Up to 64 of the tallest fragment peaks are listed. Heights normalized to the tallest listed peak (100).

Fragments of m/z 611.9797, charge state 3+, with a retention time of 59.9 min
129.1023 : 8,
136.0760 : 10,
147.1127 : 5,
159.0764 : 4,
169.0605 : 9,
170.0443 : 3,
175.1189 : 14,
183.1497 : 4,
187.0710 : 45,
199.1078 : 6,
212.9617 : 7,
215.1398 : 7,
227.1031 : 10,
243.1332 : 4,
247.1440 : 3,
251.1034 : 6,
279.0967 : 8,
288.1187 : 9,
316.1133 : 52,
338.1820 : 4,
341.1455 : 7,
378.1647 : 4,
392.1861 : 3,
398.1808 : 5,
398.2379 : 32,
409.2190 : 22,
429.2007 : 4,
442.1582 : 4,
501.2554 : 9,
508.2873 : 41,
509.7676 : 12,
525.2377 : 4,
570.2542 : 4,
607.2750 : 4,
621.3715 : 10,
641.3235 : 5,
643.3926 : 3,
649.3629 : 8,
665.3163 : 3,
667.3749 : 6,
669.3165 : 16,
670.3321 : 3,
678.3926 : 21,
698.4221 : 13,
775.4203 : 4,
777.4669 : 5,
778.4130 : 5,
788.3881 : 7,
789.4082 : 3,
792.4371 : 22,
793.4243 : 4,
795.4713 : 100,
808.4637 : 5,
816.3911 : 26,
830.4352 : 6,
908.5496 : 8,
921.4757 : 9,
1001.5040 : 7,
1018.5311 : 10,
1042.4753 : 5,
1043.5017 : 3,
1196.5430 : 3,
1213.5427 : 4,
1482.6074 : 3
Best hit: KYDYVFPENGLVAYR (almost certain, 99%)
Modified residues: none
Molecular formula: C87H124N20O24
Calculated monoisotopic mass: 1832.9097 Da
Error: +4.1 ppm
Share of listed intensity explained: 38%
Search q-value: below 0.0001
Protein match: Phosphomannomutase 2 (PMM2, Q3SZJ9)
Protein positions: 63-77
Species: Bos taurus
Observed mass: 1832.917 Da
Order not shown by the fragments: K1-Y4
Annotation:
Y immonium	136.0760
y1	175.1189
y2	338.1820
internal PEN	341.1455
internal DYV	378.1647
y3	409.2190
internal YDY	442.1582
y9-NH3++	501.2554
y4	508.2873
y9++	509.7676
internal DYVF	525.2377
b4	570.2542
b10++	607.2750
y5	621.3715
a5	641.3235
b5	669.3165
y6	678.3926
y7	792.4371
b6	816.3911
y8	921.4757
y9-NH3	1001.5040
y9	1018.5311
b10	1213.5427

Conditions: The sample under study is from Bos taurus. Conditions of this sample: strain: German Holstein; material: kidney cortex and medulla; medium: total mixed ration, 15% crude protein. Protease used: trypsin. Recorded on Q Exactive HF.